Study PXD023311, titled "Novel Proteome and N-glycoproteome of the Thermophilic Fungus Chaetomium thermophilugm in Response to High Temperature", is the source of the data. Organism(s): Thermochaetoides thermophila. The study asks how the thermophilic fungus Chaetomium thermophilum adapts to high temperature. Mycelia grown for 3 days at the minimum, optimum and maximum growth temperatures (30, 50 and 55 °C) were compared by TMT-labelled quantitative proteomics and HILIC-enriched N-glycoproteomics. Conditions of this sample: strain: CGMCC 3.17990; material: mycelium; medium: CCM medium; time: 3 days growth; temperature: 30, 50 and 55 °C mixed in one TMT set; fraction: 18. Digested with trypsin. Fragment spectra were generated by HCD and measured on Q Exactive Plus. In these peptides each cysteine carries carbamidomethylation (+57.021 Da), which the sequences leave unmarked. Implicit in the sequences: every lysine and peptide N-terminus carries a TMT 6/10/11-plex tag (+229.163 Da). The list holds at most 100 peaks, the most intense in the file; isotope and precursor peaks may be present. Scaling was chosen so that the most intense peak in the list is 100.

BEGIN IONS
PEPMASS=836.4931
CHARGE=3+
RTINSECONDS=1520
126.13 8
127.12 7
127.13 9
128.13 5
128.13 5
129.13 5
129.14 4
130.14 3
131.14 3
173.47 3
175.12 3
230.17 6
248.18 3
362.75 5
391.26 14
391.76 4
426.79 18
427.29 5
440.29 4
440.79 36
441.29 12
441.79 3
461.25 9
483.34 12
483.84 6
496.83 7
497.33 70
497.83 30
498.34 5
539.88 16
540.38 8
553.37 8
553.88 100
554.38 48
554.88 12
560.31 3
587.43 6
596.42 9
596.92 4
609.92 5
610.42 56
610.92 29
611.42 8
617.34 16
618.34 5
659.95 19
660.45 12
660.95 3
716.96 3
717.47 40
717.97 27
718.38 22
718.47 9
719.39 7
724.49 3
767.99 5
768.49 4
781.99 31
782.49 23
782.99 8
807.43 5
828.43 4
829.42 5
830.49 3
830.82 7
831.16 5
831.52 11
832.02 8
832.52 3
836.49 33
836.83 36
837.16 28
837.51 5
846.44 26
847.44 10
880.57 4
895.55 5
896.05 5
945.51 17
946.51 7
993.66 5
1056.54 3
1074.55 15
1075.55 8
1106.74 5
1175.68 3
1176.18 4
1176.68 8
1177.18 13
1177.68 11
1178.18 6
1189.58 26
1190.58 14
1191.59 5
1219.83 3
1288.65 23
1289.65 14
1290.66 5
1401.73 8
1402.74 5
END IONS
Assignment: KHGVLLIVDEVQTGVGATGR (0.99)
PTMs: only the fixed ones; Chemical formula: C105[13C]8H193N29[15N]2O32; Explained intensity: 86%; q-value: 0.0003; Source protein: 4-aminobutyrate aminotransferase (CTHT_0025770, G0S677); Protein positions: 325-344; Taxon: Chaetomium thermophilum; Precursor neutral mass: 2506.457 Da
Assignments: 126.13 tag reporter, 127.12 tag reporter, 127.13 tag reporter, 128.13 tag reporter, 128.13 tag reporter, 129.13 tag reporter, 129.14 tag reporter, 130.14 tag reporter, 131.14 tag reporter, 175.12 y1, 230.17 intact tag, 362.75 b2 2+, 391.26 b3 2+, 391.76 b3 2+ isotope, 440.79 b4 2+, 441.29 b4 2+ isotope, 441.79 b4 2+ 2nd isotope, 461.25 y5, 497.33 b5 2+, 497.83 b5 2+ isotope, 498.34 b5 2+ 2nd isotope, 553.88 b6 2+, 554.38 b6 2+ isotope, 554.88 b6 2+ 2nd isotope, 560.31 y6, 587.43 b1, 610.42 b7 2+, 610.92 b7 2+ isotope, 611.42 b7 2+ 2nd isotope, 617.34 y7, 618.34 y7 isotope, 659.95 b8 2+, 660.45 b8 2+ isotope, 660.95 b8 2+ 2nd isotope, 717.47 b9 2+, 717.97 b9 2+ isotope, 718.38 y8, 718.47 b9 2+ 2nd isotope, 719.39 y8 isotope, 724.49 b2, 781.99 b10 2+, 782.49 b10 2+ isotope, 782.99 b10 2+ 2nd isotope, 828.43 y9-H2O, 829.42 y9-NH3, 830.49 parent-H2O 3+, 830.82 parent-NH3 3+, 831.16 parent-NH3 3+ isotope, 831.52 b11 2+, 832.02 b11 2+ isotope, 832.52 b11 2+ 2nd isotope, 836.49 parent 3+, 836.83 parent 3+ isotope, 837.16 parent 3+ 2nd isotope, 846.44 y9, 847.44 y9 isotope, 880.57 b4, 895.55 b12 2+, 896.05 b12 2+ isotope, 945.51 y10, 946.51 y10 isotope, 993.66 b5, 1056.54 y11-H2O, 1074.55 y11, 1075.55 y11 isotope, 1106.74 b6, 1189.58 y12, 1190.58 y12 isotope, 1191.59 y12 2nd isotope, 1219.83 b7, 1288.65 y13, 1289.65 y13 isotope, 1290.66 y13 2nd isotope, 1401.73 y14, 1402.74 y14 isotope